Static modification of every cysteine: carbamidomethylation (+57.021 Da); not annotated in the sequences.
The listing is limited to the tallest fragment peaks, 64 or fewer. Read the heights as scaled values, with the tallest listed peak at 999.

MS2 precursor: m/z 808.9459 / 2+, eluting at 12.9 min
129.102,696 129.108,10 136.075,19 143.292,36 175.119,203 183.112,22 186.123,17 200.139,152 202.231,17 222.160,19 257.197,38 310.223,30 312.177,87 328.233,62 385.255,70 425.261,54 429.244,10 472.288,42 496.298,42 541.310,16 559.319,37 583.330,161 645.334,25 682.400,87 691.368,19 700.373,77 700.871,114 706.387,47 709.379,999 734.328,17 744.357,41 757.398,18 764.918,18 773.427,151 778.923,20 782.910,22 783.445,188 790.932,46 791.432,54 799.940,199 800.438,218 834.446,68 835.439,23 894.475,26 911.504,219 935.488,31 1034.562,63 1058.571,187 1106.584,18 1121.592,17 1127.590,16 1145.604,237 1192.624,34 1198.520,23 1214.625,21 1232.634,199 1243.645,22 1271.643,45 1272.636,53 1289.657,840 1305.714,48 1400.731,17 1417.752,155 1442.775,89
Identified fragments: 709.379 y13++, 1289.657 y12, 1145.604 y10, 911.504 y8, 800.438 parent-NH3++, 175.119 y1, 799.940 parent-H2O++, 1232.634 y11, 783.445 y7, 1058.571 y9, 583.330 y5, 1417.752 y13, 200.139 b2, 773.427 y14++, 700.871 y13-NH3++, 1442.775 b14, 682.400 y6, 312.177 y2, 700.373 y13-H2O++, 385.255 b4, 834.446 b8, 1034.562 b10, 328.233 b3, 425.261 y3, 1272.636 y12-NH3, 1305.714 b13, 706.387 b7, 1271.643 y12-H2O, 496.298 y4, 472.288 b5, 257.197 int. KK, 559.319 b6, 1192.624 b12, 935.488 b9, 310.223 b3-H2O, 894.475 y8-NH3, 645.334 y12++, 183.112 b2-NH3, 1214.625 y11-H2O, 764.918 y14-NH3++, 1121.592 b11, 1400.731 y13-NH3, 186.123 int. KG, 541.310 b6-H2O, 1127.590 y10-H2O
Best candidate: AKKGSSFQTVSALHR
Probability correct: 99%
Mods: none; Molecular formula: C70H117N23O21; Calculated monoisotopic mass: 1615.8794 Da; Error: -1.4 ppm; Explained intensity: 83%; Source protein: Myosin-7 (MYH7, P12883); Location: 638-652

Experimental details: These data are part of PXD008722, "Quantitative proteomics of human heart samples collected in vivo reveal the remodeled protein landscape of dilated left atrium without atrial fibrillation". Derived from Homo sapiens. Conditions of this sample: material: right atrium biopsy; clinical group: mitral valve regurgitation; fraction: 5. The digest was prepared with trypsin. The measurements used Q Exactive as the mass spectrometer and HCD for fragmentation.